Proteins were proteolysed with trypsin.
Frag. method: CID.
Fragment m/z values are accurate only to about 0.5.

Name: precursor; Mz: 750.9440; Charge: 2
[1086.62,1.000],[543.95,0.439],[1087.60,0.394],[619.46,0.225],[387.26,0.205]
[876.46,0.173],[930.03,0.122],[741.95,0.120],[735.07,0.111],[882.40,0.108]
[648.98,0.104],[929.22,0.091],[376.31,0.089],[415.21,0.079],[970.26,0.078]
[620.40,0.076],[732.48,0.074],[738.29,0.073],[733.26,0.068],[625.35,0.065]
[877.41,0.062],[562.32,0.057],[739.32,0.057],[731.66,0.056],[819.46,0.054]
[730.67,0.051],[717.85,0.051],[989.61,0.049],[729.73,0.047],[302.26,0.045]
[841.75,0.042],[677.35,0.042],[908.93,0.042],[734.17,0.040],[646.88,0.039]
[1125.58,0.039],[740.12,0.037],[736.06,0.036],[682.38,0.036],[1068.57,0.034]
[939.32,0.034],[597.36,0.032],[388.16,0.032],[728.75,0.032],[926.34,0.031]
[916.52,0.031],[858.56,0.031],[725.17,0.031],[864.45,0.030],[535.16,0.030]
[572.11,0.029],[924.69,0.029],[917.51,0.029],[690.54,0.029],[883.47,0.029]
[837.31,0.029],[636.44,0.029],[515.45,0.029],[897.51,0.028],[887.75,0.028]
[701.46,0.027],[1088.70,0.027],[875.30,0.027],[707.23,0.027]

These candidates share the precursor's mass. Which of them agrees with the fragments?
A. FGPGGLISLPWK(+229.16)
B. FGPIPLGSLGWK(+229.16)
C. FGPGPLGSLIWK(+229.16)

B, sequence FGPIPLGSLGWK(+229.16). Matched fragment ions of the b and y series: 9 for A, 18 for B and 9 for C.

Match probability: 0.99
Fragment ions: b3 (302.26); y1 (376.31); a4 (387.26); b4 (415.21); y8^2+ (543.95); y2 (562.32); a6 (597.36); y3 (619.46); y3 13C (620.40); b6 (625.35); y10^2+ (648.98); b7 (682.38); y4 (732.48); parent-H2O^2+ (741.95); y5 (819.46); y6-H2O (858.56); b9-H2O (864.45); y6 (876.46); y6 13C (877.41); b9 (882.40); b9 13C (883.47); y7 (989.61); y8-H2O (1068.57); y8 (1086.62); y8 13C (1087.60); b11 (1125.58)